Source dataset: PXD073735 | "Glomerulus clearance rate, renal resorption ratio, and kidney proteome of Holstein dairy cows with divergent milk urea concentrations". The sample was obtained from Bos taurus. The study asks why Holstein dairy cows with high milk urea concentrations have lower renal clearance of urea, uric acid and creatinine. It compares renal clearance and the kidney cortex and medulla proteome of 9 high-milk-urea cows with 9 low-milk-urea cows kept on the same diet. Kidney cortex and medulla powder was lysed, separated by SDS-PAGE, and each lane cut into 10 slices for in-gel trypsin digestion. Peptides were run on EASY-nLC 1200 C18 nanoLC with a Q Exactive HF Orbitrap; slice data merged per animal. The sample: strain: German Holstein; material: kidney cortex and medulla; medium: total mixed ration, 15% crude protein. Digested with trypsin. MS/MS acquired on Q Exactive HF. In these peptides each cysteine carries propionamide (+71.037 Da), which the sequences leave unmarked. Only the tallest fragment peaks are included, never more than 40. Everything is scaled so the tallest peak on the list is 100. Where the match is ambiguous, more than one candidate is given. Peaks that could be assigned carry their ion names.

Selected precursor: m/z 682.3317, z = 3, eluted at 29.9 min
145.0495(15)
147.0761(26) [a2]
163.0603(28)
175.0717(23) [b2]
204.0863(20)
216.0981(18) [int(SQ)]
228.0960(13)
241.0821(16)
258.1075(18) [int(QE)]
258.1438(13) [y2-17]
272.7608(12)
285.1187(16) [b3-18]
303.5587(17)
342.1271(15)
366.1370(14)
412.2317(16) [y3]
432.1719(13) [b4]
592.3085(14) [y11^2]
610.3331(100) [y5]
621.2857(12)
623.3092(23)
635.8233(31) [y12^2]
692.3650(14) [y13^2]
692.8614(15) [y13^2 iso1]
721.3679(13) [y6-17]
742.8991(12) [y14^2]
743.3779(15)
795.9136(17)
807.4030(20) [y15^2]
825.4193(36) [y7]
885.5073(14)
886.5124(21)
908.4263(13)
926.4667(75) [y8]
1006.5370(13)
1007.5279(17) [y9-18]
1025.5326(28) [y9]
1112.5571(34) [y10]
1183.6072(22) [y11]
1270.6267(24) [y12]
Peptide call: SSQEETLSASVTSQPTHQK
Confidence in the match: 99%
Explained intensity: 68%
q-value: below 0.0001
From protein: Transmembrane anterior posterior transformation 1 (TAPT1, F1MN55)
Position in protein: 687-705
Order taken from the database: Q3-E4, S13-Q14, P15-T16, H17-K19